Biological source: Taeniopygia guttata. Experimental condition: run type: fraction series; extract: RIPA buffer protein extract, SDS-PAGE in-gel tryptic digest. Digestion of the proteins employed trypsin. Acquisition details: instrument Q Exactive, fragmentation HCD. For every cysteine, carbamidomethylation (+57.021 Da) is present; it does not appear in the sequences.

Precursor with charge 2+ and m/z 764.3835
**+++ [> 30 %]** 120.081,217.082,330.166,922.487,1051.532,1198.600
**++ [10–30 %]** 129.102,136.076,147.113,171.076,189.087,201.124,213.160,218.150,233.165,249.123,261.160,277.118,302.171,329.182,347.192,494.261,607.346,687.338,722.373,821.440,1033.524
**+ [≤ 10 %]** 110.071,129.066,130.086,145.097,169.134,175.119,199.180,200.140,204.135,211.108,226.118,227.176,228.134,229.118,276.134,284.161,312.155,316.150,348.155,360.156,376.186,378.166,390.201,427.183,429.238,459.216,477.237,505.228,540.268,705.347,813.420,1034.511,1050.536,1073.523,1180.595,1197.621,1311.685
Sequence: TDIFQ(deam)TVDLFEAK
Probability: 99%
Other candidates: n/a
Molecular formula: C70H106N14O24; Calculated monoisotopic mass: 1526.7504 Da; Mass error: +1.3 ppm; Backbone bonds with an ion: 11 of 12; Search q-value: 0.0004; Source protein: Transgelin (TAGLN, B5FXC3); Location: 109-121; Species: Taeniopygia guttata; Precursor neutral mass: 1526.752 Da; Residues whose order the peaks leave open: T1-D2
Interpreted peaks:
| m/z | ion |
|---|---|
| 217.082 | b2 |
| 120.081 | immonium F |
| 330.166 | b3 |
| 922.487 | y8 |
| 1198.600 | y10 |
| 1051.532 | y9 |
| 722.373 | y6 |
| 233.165 | int. IF-CO |
| 494.261 | y4 |
| 218.150 | y2 |
| 607.346 | y5 |
| 189.087 | a2 |
| 277.118 | int. FQ(deam) |
| 821.440 | y7 |
| 129.102 | y1-H2O |
| 147.113 | y1 |
| 347.192 | y3 |
| 261.160 | int. IF |
| 329.182 | y3-H2O |
| 1033.524 | y9-H2O |
| 249.123 | int. FQ(deam)-CO |
| 302.171 | a3 |
| 201.124 | y2-NH3 |
| 229.118 | int. DI |
| 130.086 | y1-NH3 |
| 316.150 | int. TVD |
| 360.156 | int. FQ(deam)T-H2O |
| 312.155 | b3-H2O |
| 376.186 | int. DIF |
| 1034.511 | b9 |
| 705.347 | y6-NH3 |
| 477.237 | b4 |
| 390.201 | int. IFQ(deam) |
| 429.238 | int. TVDL |
| 505.228 | int. DIFQ(deam) |
| 1311.685 | y11 |
| 200.140 | y2-H2O |
| 1180.595 | y10-H2O |
| 378.166 | int. FQ(deam)T |
| 348.155 | int. FEA |